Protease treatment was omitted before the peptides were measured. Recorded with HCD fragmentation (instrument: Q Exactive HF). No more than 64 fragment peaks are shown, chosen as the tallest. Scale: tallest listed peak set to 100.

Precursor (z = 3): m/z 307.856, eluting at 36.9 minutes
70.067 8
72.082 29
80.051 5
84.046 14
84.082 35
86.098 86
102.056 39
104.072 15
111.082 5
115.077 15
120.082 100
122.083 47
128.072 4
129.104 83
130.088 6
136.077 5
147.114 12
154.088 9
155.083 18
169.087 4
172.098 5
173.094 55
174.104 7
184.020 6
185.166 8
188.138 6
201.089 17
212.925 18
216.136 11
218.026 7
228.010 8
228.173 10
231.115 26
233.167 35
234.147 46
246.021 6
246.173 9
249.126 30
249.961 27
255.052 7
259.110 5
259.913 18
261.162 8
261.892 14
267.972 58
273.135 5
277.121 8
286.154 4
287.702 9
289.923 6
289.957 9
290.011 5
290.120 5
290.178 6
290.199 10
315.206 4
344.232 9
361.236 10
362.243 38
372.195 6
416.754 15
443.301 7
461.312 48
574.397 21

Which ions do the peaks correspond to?
147.114,y1 +K
234.147,y2 +S
362.243,y3 +K
461.312,y4 +V
574.397,y5 +L
287.702,y5^2+
361.236,y6^2+ +F
201.089,b2 +AE
129.104,y1-18
130.088,y1-17
216.136,y2-18
344.232,y3-18
443.301,y4-18
416.754,y7-18^2+
173.094,a2
228.173,internal-VK
233.167,internal-FL-28
249.126,internal-EF-28
259.110,internal-EF-18
261.162,internal-FL
277.121,internal-EF
315.206,internal-VKS
72.082,imm. V
84.046,imm. E-18
84.082,imm. K-17
86.098,imm. L/I
102.056,imm. E
120.082,imm. F

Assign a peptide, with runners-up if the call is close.
AEFLVKSK
How sure: secure

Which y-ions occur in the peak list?
y1, y2, y3, y4, y5 and y6.

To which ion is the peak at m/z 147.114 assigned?
The peak at m/z 147.114 comes from y1, that is, the last residue (K), charge 1+.

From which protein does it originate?
Lysine-specific histone demethylase 1A (KDM1A, O60341), residues 476 to 483.

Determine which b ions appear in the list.
b2.